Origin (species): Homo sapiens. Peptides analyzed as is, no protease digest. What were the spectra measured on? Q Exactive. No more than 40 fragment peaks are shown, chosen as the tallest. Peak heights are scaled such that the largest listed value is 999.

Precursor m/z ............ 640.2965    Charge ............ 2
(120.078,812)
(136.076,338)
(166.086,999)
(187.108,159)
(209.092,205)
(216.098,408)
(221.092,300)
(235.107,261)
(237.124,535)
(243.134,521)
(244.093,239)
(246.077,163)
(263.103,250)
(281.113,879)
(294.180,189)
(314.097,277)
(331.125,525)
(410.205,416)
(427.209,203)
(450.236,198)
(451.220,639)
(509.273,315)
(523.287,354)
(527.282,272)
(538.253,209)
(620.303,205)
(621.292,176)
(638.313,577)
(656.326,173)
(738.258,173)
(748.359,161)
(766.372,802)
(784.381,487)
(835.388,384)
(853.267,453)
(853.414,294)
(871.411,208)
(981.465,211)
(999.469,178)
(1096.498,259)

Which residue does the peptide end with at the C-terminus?
Phenylalanine, F.

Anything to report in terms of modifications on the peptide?
None to report.

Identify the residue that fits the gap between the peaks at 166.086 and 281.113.
The residue mass of aspartate (D) is 115.027, which matches the gap of 115.027.

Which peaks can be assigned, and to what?
| m/z | ion |
|---|---|
| 166.086 | y1 +F |
| 281.113 | y2 +D |
| 656.326 | b6 |
| 784.381 | b7 +Q |
| 871.411 | b8 +S |
| 999.469 | b9 +Q |
| 263.103 | y2-H2O |
| 209.092 | b2-NH3 |
| 450.236 | b4-H2O |
| 451.220 | b4-NH3 |
| 538.253 | b5-NH3 |
| 638.313 | b6-H2O |
| 766.372 | b7-H2O |
| 853.414 | b8-H2O |
| 981.465 | b9-H2O |
| 1096.498 | b10-H2O |
| 216.098 | internal-QS |
| 243.134 | internal-LE |
| 244.093 | internal-QD |
| 331.125 | internal-SQD |
| 120.078 | Imm-F |

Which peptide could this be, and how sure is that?
QPLESTQSQDF
Estimated confidence: 0.99

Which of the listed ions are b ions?
b6, b7, b8 and b9.